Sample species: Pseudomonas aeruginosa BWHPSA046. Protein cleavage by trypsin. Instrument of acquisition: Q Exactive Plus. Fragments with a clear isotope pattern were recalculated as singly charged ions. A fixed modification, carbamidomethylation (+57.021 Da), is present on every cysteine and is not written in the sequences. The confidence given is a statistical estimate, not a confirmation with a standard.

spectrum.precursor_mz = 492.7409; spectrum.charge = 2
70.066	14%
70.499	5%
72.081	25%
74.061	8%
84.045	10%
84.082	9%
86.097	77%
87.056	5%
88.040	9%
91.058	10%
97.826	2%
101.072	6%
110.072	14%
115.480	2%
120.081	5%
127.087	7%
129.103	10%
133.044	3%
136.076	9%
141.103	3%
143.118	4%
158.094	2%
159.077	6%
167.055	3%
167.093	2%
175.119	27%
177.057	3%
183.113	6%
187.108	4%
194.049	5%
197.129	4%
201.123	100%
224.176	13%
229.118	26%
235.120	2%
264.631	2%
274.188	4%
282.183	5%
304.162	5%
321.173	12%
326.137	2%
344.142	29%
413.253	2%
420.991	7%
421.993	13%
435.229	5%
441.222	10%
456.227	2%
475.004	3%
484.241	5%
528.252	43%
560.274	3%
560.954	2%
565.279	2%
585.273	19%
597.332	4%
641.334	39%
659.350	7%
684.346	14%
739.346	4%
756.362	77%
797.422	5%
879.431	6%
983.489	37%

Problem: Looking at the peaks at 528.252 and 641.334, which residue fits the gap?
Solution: Difference 113.082, in line with leucine or isoleucine (L/I) (residue mass 113.084).

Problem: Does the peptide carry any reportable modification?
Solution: Modifications to report: none.

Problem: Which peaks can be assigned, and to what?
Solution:
175.119: y(1)
304.162: y(2)
441.222: y(3)
528.252: y(4)
264.631: y(4)++
641.334: y(5)
321.173: y(5)++
756.362: y(6)
435.229: y(7)++
229.118: b(2)
344.142: b(3)
158.094: y(1)-NH3
739.346: y(6)-NH3
326.137: b(3)-H2O
88.040: a(1)
201.123: a(2)
84.045: E-H2O immonium
86.097: L/I immonium
110.072: H immonium

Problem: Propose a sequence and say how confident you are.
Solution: DLDLSHER, probability 0.99

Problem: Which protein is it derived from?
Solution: Acetyl-CoA C-acyltransferase (thlA, A0A072ZN79), residues 332 to 339; the same sequence is also encoded elsewhere (other genes: 5).

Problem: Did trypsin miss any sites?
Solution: None present.

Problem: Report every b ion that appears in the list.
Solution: b2 and b3.